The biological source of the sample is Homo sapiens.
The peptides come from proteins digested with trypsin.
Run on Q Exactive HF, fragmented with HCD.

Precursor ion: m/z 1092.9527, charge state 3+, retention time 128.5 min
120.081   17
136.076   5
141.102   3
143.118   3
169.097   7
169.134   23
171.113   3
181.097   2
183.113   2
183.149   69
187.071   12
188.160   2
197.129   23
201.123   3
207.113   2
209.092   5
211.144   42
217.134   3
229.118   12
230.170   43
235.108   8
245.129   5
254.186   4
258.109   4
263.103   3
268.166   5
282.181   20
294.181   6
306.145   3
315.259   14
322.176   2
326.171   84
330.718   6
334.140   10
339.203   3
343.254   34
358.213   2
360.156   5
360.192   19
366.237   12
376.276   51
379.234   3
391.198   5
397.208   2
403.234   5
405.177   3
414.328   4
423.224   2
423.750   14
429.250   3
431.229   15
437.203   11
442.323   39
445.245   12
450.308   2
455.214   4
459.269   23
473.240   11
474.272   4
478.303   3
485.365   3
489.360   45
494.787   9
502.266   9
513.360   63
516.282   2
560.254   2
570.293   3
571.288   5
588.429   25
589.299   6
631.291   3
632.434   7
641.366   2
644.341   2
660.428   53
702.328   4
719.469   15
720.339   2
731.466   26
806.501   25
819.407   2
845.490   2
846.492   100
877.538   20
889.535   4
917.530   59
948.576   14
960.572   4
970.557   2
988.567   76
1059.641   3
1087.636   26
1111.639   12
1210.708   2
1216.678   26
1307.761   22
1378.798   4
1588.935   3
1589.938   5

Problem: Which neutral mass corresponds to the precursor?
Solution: A neutral mass of 3275.836 Da follows from (m/z − 1.00728) × 3.

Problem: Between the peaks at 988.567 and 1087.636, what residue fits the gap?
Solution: The spacing comes out at 99.069. That corresponds to valine (V), residue mass 99.068.

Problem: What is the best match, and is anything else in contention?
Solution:
1. (tmt)-IVAFADAAVEPIDFPIAPVYAASMVLK(tmt)	99%

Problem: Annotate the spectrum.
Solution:
m/z 120.081: Imm-F
m/z 136.076: Imm-Y
m/z 141.102: internal-AP-CO
m/z 143.118: internal-VA-CO
m/z 169.097: internal-AP
m/z 169.134: internal-PV-CO
m/z 171.113: internal-VA
m/z 183.149: internal-PI-CO
m/z 187.071: internal-AD
m/z 197.129: internal-PV
m/z 201.123: internal-VE-CO
m/z 207.113: internal-YA-CO
m/z 211.144: internal-PI
m/z 217.134: internal-FP-CO
m/z 229.118: internal-VE
m/z 230.170: cleaved tag
m/z 235.108: internal-YA
m/z 245.129: internal-FP
m/z 258.109: internal-ADA
m/z 263.103: internal-DF
m/z 268.166: internal-APV
m/z 282.181: internal-PIA
m/z 306.145: internal-YAA
m/z 315.259: a(1)
m/z 326.171: internal-VEP
m/z 334.140: internal-FAD
m/z 343.254: b(1)
m/z 358.213: internal-FPI
m/z 360.156: internal-DFP
m/z 360.192: internal-PVY
m/z 376.276: y(1)
m/z 379.234: internal-PIAP
m/z 397.208: internal-AVEP
m/z 405.177: internal-AFAD
m/z 414.328: a(2)
m/z 429.250: internal-FPIA
m/z 431.229: internal-APVY
m/z 442.323: b(2)
m/z 455.214: internal-EPID
m/z 473.240: internal-PIDF
m/z 478.303: internal-PIAPV
m/z 485.365: a(3)
m/z 489.360: y(2)
m/z 502.266: internal-PVYAA
m/z 513.360: b(3)
m/z 570.293: internal-PIDFP
m/z 588.429: y(3)
m/z 589.299: internal-PVYAAS
m/z 632.434: a(4)
m/z 641.366: internal-PIAPVY
m/z 660.428: b(4)
m/z 719.469: y(4)
m/z 731.466: b(5)
m/z 806.501: y(5)
m/z 846.492: b(6)
m/z 877.538: y(6)
m/z 889.535: a(7)
m/z 917.530: b(7)
m/z 948.576: y(7)
m/z 960.572: a(8)
m/z 970.557: b(8)-H2O
m/z 988.567: b(8)
m/z 1059.641: a(9)
m/z 1087.636: b(9)
m/z 1111.639: y(8)
m/z 1210.708: y(9)
m/z 1216.678: b(10)
m/z 1307.761: y(10)
m/z 1378.798: y(11)
m/z 1588.935: y(13)
m/z 1589.938: y(13) M+1